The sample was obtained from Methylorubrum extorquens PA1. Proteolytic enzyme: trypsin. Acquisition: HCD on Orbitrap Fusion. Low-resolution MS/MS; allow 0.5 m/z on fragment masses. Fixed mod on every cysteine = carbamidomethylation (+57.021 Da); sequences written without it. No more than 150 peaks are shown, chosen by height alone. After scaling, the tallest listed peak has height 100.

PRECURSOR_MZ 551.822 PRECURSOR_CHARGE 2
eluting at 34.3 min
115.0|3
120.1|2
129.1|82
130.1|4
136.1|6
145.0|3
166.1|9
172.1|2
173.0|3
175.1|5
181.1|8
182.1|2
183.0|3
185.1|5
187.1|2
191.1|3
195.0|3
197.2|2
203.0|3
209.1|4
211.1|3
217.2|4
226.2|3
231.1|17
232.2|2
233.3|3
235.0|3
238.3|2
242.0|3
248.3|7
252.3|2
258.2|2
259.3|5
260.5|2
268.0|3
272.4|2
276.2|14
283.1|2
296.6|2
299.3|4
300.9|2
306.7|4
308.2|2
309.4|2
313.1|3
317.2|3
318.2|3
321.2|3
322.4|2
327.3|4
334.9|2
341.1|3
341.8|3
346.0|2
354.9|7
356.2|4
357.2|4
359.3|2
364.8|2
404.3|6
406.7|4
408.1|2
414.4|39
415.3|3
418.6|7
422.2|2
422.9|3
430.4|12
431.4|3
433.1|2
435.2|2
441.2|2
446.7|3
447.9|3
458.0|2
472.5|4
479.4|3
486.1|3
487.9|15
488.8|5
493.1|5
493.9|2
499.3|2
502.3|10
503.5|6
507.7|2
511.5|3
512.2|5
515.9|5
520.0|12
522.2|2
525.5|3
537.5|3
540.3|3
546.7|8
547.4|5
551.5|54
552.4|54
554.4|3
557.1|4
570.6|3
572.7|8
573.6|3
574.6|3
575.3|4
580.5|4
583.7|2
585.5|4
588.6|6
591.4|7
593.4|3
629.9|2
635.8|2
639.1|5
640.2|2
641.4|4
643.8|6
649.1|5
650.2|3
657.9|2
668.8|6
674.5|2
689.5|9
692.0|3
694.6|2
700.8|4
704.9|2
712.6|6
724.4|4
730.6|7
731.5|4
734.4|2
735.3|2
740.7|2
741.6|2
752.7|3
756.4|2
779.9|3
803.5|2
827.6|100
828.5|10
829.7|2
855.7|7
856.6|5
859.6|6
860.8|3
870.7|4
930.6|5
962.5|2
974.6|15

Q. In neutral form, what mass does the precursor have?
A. 1101.629 Da, from (m/z − 1.00728) × 2.

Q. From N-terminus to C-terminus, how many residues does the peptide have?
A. A total of 10 residues.

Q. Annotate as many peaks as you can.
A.
F immonium 120.1
a2 248.3
b2-NH3 259.3
b2 276.2
y8²⁺ 414.4
y9²⁺ 487.9
y8 827.6
y8+i 828.5
y9 974.6

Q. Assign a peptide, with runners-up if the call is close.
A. KFPSANAIVR
How sure: 0.99
Lower-ranked matches: none found

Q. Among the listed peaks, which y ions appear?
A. y8 and y9.

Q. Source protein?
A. Cell division coordinator CpoB (ybgF, A0AAX3WMS9), residues 318 to 327.